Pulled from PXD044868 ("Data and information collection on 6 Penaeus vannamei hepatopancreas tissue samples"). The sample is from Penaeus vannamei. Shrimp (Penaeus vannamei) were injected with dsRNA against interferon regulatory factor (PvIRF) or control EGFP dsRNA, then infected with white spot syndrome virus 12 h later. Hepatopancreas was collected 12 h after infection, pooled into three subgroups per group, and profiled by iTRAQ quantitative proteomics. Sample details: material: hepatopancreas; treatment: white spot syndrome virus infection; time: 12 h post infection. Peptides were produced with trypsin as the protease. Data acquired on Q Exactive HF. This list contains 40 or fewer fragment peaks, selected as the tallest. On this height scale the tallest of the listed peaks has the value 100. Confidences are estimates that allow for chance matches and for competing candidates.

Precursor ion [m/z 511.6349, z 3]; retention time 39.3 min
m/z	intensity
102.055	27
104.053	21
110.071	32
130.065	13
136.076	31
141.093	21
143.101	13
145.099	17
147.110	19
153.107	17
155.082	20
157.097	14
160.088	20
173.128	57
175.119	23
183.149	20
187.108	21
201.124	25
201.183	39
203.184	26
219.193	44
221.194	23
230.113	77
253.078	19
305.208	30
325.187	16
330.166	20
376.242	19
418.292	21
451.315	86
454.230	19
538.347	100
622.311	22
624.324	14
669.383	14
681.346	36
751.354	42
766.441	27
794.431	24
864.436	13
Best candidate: TVELPINEVSK[iTRAQ8plex]
Confidence in the match: 50%
Ion assignments:
451.315	y1
538.347	y2
201.124	b2
330.166	b3
173.128	a2
325.187	int PIN
454.230	int PINE
102.055	immonium E